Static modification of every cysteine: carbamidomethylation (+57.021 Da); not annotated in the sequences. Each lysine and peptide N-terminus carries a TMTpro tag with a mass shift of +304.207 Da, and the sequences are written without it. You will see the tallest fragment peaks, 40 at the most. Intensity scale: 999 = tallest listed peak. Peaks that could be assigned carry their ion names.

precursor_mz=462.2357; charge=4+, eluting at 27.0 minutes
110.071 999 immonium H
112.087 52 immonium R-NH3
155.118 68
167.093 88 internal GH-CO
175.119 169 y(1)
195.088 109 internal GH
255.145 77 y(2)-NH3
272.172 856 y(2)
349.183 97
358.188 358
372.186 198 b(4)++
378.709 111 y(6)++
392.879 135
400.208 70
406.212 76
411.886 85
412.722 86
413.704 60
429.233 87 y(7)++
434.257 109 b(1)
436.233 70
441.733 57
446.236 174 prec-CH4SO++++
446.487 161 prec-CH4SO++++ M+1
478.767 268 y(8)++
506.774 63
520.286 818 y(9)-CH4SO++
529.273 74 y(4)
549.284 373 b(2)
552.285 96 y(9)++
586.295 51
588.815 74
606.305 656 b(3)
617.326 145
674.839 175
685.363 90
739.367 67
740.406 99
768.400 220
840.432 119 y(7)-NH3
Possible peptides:
1) EDGHM(ox)VTARQEPR 99%
PTMs: oxidation on M5
Elemental formula: C69[13C]7H125N23[15N]2O26S
Backbone bonds with an ion: 10 of 12
Protein: Mitochondrial amidoxime reducing component 2 (Mtarc2, Q922Q1)
Residues: 98-110
Organism: Mus musculus

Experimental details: Species listed for the study: Acyrthosiphon pisum and Mus musculus. Sample conditions: material: tissue membrane protein fraction (pooled TMT mix of six tissues); tmt channels: kidney, heart, brain, liver, brown adipose tissue, white adipose tissue (2 replicates each), tissue mixture; extract: SDC-ACE enriched de-palmitoylated peptides; method: TMTpro labelling, high pH RP fractionation, Orbitrap Exploris 480, HCD; fraction: high pH fraction 04. The digesting enzyme was trypsin. Tandem mass spectra were obtained by HCD.